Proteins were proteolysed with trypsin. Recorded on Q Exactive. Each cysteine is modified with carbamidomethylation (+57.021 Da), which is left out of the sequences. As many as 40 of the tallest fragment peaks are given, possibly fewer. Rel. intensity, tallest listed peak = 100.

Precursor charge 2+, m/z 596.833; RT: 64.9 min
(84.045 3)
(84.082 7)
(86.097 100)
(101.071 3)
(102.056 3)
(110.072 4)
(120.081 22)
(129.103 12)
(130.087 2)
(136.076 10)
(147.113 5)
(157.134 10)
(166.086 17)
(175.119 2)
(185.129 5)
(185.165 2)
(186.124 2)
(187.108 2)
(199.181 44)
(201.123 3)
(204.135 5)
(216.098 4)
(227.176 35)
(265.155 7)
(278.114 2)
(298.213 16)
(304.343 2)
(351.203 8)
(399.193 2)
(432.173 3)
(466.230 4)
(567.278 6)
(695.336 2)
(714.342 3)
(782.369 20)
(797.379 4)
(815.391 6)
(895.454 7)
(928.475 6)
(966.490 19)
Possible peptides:
- LLAISQTDFGK, probability 0.99
Modified residues: none
Elemental formula: C54H89N13O17
Share of listed intensity explained: 83%
Backbone bonds with an ion: 9 of 10
Assignments:
(84.045 3) [imm. Q-NH3]
(84.082 7) [imm. K-NH3]
(86.097 100) [imm. L/I]
(101.071 3) [imm. Q]
(102.056 3) [unassigned]
(110.072 4) [unassigned]
(120.081 22) [imm. F]
(129.103 12) [y1-H2O]
(130.087 2) [y1-NH3]
(136.076 10) [unassigned]
(147.113 5) [y1]
(157.134 10) [internal-LA-CO]
(166.086 17) [unassigned]
(175.119 2) [unassigned]
(185.129 5) [internal-LA]
(185.165 2) [unassigned]
(186.124 2) [y2-H2O]
(187.108 2) [y2-NH3]
(199.181 44) [a2]
(201.123 3) [internal-IS]
(204.135 5) [y2]
(216.098 4) [internal-SQ]
(227.176 35) [b2]
(265.155 7) [unassigned]
(278.114 2) [unassigned]
(298.213 16) [b3]
(304.343 2) [unassigned]
(351.203 8) [y3]
(399.193 2) [unassigned]
(432.173 3) [internal-SQTD]
(466.230 4) [y4]
(567.278 6) [y5]
(695.336 2) [y6]
(714.342 3) [unassigned]
(782.369 20) [y7]
(797.379 4) [unassigned]
(815.391 6) [unassigned]
(895.454 7) [y8]
(928.475 6) [unassigned]
(966.490 19) [y9]